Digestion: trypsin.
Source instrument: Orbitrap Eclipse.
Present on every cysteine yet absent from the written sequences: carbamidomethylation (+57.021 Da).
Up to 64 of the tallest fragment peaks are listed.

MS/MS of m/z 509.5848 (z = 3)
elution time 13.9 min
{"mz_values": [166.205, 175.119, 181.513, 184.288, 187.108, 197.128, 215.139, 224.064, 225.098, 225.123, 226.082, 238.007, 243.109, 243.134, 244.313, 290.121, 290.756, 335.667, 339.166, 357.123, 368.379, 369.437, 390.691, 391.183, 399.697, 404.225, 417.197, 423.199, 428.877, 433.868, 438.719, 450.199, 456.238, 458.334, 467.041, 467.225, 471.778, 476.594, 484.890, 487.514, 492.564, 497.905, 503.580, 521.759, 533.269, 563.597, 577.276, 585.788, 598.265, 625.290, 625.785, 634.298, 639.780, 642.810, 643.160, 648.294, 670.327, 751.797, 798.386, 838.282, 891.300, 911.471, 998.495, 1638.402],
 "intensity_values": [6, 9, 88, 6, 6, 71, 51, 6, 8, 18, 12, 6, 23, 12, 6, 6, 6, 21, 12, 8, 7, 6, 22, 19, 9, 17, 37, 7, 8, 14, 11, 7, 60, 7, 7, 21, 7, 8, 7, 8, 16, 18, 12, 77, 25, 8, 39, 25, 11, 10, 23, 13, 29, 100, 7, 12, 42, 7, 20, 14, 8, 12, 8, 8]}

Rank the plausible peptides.
- EINQMLQHETQR (confidence 99%)

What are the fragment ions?
y1+ = 175.12, a2+ = 215.14, b2-H2O+ = 225.12, int. NQ = 243.11, b2+ = 243.13, y5++ = 335.67, b3-H2O+ = 339.17, y6-H2O++ = 390.69, y6-NH3++ = 391.18, y6++ = 399.70, y3+ = 404.23, y10+++ = 428.88, y7++ = 456.24, b4-H2O+ = 467.23, prec-H2O+++ = 503.58, y8++ = 521.76, y4+ = 533.27, y9-NH3++ = 577.28, y9++ = 585.79, b5-H2O+ = 598.27, y10-NH3++ = 634.30, y10++ = 642.81, y5+ = 670.33, y6+ = 798.39, y7+ = 911.47